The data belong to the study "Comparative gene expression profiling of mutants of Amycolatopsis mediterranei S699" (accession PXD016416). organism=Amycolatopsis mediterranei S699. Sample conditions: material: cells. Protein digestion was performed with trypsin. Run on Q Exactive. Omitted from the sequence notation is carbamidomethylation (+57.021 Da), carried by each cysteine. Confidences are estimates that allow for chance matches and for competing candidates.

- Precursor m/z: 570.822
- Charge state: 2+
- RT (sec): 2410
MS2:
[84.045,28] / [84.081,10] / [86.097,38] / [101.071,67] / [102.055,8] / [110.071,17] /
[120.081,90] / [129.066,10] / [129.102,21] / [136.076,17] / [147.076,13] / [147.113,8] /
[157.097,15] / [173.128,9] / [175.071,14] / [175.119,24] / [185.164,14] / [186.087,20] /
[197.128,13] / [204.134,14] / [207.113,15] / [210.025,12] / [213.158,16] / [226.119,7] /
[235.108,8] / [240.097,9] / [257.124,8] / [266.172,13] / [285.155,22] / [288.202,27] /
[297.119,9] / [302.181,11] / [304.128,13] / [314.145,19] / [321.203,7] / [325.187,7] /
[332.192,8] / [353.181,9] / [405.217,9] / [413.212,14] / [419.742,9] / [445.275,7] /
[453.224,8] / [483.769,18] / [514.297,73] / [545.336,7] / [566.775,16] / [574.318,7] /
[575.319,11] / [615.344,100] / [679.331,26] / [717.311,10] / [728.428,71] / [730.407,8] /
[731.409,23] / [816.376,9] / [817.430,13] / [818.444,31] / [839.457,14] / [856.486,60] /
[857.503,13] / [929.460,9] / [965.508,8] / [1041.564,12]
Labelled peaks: 175.119 is y1 +R, 288.202 is y2 +L, 514.297 is y4 +PE, 615.344 is y5 +T, 728.428 is y6 +I, 856.486 is y7 +Q, 1041.564 is y9 +GQ, 157.097 is b2 +VG, 285.155 is b3 +Q, 413.212 is b4 +Q, 839.457 is y7-NH3, 419.742 is y7-H2O^2, 483.769 is y8-H2O^2, 129.102 is a2, 186.087 is int(GQ), 257.124 is int(QQ), 314.145 is int(GQQ), 84.045 is immonium E-H2O, 86.097 is immonium L/I, 101.071 is immonium Q, 102.055 is immonium E
ID: VGQQITPELR
Chance of being right: 99%
Runners-up: -
Molecular formula: C49H85N15O16; Theoretical neutral mass: 1139.6299 Da; Share of listed intensity explained: 53%; Cleavages seen: 8 of 9; Organism: Amycolatopsis mediterranei
Probable co-eluting peptide: SSFSGVELQGK, charge 2, m/z 569.79; its peaks: 147.113 is y1, 175.071 is b2, 204.134 is y2, 332.192 is y3, 445.275 is y4, 574.318 is y5, 730.407 is y7